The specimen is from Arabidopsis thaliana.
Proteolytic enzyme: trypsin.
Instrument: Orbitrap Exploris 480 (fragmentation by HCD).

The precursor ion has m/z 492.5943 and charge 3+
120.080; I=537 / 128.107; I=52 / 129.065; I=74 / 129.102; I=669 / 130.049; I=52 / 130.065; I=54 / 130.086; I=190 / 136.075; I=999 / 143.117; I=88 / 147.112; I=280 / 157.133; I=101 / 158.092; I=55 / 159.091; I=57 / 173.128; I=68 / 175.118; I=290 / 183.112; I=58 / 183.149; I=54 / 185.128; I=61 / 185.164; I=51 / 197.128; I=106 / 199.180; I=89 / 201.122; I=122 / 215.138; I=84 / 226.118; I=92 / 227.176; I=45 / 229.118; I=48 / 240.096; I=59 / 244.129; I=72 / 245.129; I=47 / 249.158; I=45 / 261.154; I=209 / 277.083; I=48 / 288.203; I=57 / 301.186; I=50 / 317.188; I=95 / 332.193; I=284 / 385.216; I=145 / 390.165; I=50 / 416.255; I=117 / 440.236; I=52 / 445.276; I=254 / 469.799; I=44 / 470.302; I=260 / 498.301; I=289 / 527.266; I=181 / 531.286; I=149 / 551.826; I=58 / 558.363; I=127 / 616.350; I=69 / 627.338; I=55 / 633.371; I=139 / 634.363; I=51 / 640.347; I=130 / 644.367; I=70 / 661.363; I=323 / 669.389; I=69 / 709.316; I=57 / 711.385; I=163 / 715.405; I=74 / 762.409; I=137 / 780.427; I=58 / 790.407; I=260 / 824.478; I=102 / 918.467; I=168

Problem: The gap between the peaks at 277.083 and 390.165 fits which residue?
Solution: That is a gap of 113.082, so it matches leucine or isoleucine (L/I) (residue mass 113.084).

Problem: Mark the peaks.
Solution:
  175.118 y1 +R
  440.236 y3 +QH
  527.266 y4 +S
  640.347 y5 +L
  711.385 y6 +A
  824.478 y7 +L
  277.083 b2 +M(+15.99)E
  390.165 b3 +I
  158.092 y1-NH3
  136.075 immonium Y

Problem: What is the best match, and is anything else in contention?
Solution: M(+15.99)EIYVLALSQHR
How sure: very strong
Not ruled out: nothing close
Likely also present: IRDLYEQLIANK, 3+, precursor 492.61. Ions: y1 147.112, y2 261.154, y3 332.193, b3 385.216, y4 445.276, b4 498.301, b5 661.363, b6 790.407, b7 918.467